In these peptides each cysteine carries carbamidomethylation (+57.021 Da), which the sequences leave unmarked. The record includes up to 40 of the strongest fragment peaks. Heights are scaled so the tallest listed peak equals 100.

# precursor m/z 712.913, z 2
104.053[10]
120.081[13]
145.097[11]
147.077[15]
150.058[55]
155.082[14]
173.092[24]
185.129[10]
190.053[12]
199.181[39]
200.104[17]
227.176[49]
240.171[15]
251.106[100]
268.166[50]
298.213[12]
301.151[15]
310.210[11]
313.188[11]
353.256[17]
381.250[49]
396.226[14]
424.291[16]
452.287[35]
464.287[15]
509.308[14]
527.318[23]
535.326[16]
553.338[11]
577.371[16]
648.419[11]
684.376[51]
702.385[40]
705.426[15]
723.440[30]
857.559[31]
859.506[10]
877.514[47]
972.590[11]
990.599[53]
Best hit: ILAQTPVPGLLATM
Reliability: 99%
Calculated mass: 1423.8109 Da
Explained intensity: 83%
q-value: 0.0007
Precursor neutral mass: 1423.811 Da
Peptide ends: one end was not made by the enzyme
Stretches of unproven order: Q4-T5, P6-V7, P8-G9, L11-A12
Labelled peaks:
104.053[10] imm. M
120.081[13] unknown
145.097[11] AT-CO internal
147.077[15] unknown
150.058[55] y1
155.082[14] PG internal
173.092[24] AT internal
185.129[10] LA internal
190.053[12] unknown
199.181[39] a2
200.104[17] AQ internal
227.176[49] b2
240.171[15] unknown
251.106[100] y2
268.166[50] PGL internal
298.213[12] b3
301.151[15] AQT internal
310.210[11] unknown
313.188[11] LAQ internal
353.256[17] unknown
381.250[49] PGLL internal
396.226[14] unknown
424.291[16] unknown
452.287[35] PGLLA internal
464.287[15] PVPGL internal
509.308[14] b5-H2O
527.318[23] b5
535.326[16] unknown
553.338[11] PGLLAT internal
577.371[16] PVPGLL internal
648.419[11] unknown
684.376[51] y7-H2O
702.385[40] y7
705.426[15] b7-H2O
723.440[30] b7
857.559[31] unknown
859.506[10] b9-H2O
877.514[47] b9
972.590[11] b10-H2O
990.599[53] b10

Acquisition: Species listed for the study: Chlamydomonas reinhardtii and Saccharomyces cerevisiae. The sample: material: cell lysate; medium: full medium with 2% glucose; extract: GFP-Trap co-immunoprecipitation, on-bead tryptic digest. Digestion was done with trypsin. Recorded on Q Exactive HF. Fragment peaks have been charge-reduced to 1+ wherever their charge could be determined.